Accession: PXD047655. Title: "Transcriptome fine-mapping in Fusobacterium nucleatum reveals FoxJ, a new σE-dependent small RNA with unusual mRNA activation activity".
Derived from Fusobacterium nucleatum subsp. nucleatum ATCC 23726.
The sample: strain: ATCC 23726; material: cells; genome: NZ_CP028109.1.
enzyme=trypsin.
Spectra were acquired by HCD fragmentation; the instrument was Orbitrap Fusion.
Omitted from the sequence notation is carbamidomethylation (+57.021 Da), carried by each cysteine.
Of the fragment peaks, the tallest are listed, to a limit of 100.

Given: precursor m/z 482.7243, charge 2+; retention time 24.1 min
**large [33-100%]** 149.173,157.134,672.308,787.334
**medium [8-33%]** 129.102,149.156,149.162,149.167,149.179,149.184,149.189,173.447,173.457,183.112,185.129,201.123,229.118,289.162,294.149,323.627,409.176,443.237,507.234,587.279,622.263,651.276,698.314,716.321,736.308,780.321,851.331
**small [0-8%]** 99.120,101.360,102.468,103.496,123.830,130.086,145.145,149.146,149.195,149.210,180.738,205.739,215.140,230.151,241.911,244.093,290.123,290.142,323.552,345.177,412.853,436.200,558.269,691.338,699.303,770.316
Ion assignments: y2 +M[Oxidation]K = 294.149; y3 +D = 409.176; y5 +NQ = 651.276; y6 +E = 780.321; b2 +AL = 185.129; y1-H2O = 129.102; y1-NH3 = 130.086; y2-CH4SO = 230.151; y3-CH4SO = 345.177; y5-CH4SO = 587.279; y6-CH4SO = 716.321; a2 = 157.134
Suggested sequence: ALENQDM[Oxidation]K (firm)
Theoretical neutral mass: 963.4331 Da | Precursor mass error: +0.9 ppm | Backbone bonds with an ion: 4 of 7 | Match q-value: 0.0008 | Protein match: Metal-dependent carboxypeptidase (taq, D5RE17) | Residues: 439-446 | Taxon: Fusobacterium nucleatum | Observed mass: 963.434 Da | Residues the ladder does not order: A1-L2, N4-Q5, M7-K8
Further peaks fit a co-eluting peptide: IDNDAM[Oxidation]NR [z=2] - b2 = 229.118; y2 = 289.162; y3 = 436.200; y4 = 507.234; y5 = 622.263; y6 = 736.308; y7 = 851.331